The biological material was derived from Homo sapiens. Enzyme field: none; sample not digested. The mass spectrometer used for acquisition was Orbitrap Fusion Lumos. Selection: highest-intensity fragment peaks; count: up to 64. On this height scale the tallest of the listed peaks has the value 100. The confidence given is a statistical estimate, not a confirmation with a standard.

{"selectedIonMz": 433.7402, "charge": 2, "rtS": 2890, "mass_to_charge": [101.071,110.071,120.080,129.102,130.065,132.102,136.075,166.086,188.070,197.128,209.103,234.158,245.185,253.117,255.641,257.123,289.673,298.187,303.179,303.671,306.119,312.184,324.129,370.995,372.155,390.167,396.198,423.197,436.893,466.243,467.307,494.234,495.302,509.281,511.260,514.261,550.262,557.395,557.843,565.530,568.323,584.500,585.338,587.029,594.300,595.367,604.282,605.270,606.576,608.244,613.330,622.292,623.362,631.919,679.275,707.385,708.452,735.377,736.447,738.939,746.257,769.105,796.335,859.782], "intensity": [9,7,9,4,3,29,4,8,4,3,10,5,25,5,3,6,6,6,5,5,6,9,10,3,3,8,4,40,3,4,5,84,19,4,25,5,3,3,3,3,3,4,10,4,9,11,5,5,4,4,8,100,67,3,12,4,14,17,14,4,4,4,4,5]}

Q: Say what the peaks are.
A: 132.102 is y1+ +L, 245.185 is y2+ +L, 209.103 is b2+ +HA, 324.129 is b3+ +D, 423.197 is b4+ +V, 494.234 is b5+ +A, 622.292 is b6+ +Q, 735.377 is b7+ +L, 306.119 is b3-H2O+, 604.282 is b6-H2O+, 605.270 is b6-NH3+, 594.300 is a6+, 707.385 is a7+, 101.071 is Q immonium, 110.071 is H immonium

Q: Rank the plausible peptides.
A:
- HADVAQLL (confidence 99%)

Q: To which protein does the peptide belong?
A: Death-associated protein kinase 1 (DAPK1, P53355), residues 457 to 464.

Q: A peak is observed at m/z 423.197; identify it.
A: m/z 423.197 represents b4+, namely the first 4 residues (HADV), charge 1+.